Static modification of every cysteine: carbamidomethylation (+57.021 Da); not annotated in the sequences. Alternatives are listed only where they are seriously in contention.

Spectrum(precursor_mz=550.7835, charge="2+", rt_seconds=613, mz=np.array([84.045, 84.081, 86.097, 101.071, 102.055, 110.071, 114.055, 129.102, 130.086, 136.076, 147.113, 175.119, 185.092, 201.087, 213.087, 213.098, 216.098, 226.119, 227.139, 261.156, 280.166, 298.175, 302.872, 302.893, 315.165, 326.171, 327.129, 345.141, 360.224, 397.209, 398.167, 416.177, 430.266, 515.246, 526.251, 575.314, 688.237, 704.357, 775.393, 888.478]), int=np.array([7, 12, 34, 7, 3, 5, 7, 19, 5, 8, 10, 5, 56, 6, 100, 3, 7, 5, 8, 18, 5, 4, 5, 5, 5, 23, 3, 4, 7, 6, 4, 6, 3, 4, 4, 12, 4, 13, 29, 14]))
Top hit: [+26.0157]-ADIAESQVNK (fairly high, 85%)
Modifications: an acetaldehyde adduct on the N-terminus; Error: +1.4 ppm; Explained intensity: 85%; Bonds covered: 7 of 9; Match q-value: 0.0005; Residues the ladder does not order: A1-D2, S6-Q7
Assigned peaks: Imm-E-H2O (84.045) | Imm-K-NH3 (84.081) | Imm-L/I (86.097) | Imm-Q (101.071) | Imm-E (102.055) | y1-H2O (129.102) | y1-NH3 (130.086) | y1 (147.113) | a2 (185.092) | internal-AE (201.087) | b2 (213.087) | internal-SQ (216.098) | y2 (261.156) | a3 (298.175) | internal-SQV (315.165) | b3 (326.171) | internal-ESQ-H2O (327.129) | internal-ESQ (345.141) | y3 (360.224) | b4 (397.209) | internal-AESQ (416.177) | b5 (526.251) | y5 (575.314) | y6 (704.357) | y7 (775.393) | y8 (888.478)

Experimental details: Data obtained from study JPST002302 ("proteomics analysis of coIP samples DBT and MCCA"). Species of origin: Mus musculus. Conditions of this sample: treatment: IgG control pull-down. The peptides come from proteins digested with trypsin. Peptides were fragmented with HCD and the spectra were recorded on Q Exactive.